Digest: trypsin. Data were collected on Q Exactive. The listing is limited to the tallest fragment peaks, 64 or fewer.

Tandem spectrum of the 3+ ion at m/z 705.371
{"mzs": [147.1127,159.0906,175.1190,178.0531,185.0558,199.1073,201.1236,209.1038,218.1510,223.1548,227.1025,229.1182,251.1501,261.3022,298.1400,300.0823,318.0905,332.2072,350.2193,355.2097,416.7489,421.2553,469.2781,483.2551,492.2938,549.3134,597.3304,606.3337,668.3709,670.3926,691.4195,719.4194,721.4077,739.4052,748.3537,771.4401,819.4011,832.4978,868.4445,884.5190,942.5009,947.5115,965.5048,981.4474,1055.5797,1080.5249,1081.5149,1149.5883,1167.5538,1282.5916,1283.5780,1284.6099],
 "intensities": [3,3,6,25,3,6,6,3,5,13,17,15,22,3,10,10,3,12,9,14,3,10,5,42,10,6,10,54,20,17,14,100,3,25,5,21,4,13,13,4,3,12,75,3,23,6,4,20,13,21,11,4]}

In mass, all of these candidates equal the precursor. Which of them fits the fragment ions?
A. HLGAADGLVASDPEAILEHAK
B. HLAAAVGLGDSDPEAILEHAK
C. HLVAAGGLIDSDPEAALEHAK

Candidate C. Matching the b and y ions to the spectrum gives 6 for A, 5 for B and 22 for C.

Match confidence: 99%
Ion assignments:
- 147.1127: y_1
- 199.1073: internal PE-CO
- 201.1236: y_2-NH3
- 209.1038: internal HA
- 218.1510: y_2
- 223.1548: a_2
- 227.1025: internal PE
- 229.1182: internal ID
- 251.1501: b_2
- 298.1400: internal PEA
- 300.0823: internal DSD-H2O
- 318.0905: internal DSD
- 332.2072: b_3-H2O
- 350.2193: b_3
- 355.2097: y_3
- 416.7489: b_9++
- 421.2553: b_4
- 483.2551: y_9++
- 492.2938: b_5
- 549.3134: b_6
- 597.3304: y_5
- 606.3337: b_7
- 668.3709: y_6
- 691.4195: a_8
- 719.4194: b_8
- 721.4077: y_7-H2O
- 739.4052: y_7
- 832.4978: b_9
- 868.4445: y_8
- 965.5048: y_9
- 1080.5249: y_10
- 1149.5883: b_12
- 1167.5538: y_11
- 1282.5916: y_12